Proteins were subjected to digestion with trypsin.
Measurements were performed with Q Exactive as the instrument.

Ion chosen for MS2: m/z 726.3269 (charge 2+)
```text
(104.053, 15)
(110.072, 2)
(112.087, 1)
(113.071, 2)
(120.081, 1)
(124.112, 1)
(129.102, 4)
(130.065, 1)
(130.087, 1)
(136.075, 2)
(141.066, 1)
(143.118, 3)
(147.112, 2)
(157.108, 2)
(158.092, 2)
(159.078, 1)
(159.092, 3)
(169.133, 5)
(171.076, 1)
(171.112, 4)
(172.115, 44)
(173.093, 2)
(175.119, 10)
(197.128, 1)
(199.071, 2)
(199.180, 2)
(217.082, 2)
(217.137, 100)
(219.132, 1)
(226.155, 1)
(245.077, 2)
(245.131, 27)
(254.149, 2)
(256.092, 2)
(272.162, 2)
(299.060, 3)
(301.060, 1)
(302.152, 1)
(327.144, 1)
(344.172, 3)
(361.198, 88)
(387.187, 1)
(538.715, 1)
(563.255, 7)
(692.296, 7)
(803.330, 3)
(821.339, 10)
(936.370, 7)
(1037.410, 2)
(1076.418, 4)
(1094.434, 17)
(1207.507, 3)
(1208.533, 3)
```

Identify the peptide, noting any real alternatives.
MIIGTDEESDWR [99%]

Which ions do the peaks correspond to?
ion	m/z
y_1 +R	175.119
y_2 +W	361.198
y_4 +SD	563.255
y_5 +E	692.296
y_6 +E	821.339
y_7 +D	936.370
y_8 +T	1037.410
y_9 +G	1094.434
y_10 +I	1207.507
b_2 +MI	245.131
y_1-18	157.108
y_1-17	158.092
y_2-17	344.172
y_6-18	803.330
y_9-18	1076.418
y_9-18^2	538.715
a_2	217.137
GT-18 internal	141.066
IG-28 internal	143.118
GT internal	159.078
IG internal	171.112
TD-18 internal	199.071
TD internal	217.082
DE internal	245.077
IGT-18 internal	254.149
IGT internal	272.162
IGTD internal	387.187
Imm-M	104.053
Imm-R-17	112.087
Imm-W	159.092

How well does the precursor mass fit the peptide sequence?
Calculated m/z 726.3272 implies an error of -0.4 ppm.

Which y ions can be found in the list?
y1, y2, y4, y5, y6, y7, y8, y9 and y10.

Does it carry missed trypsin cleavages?
Zero missed sites.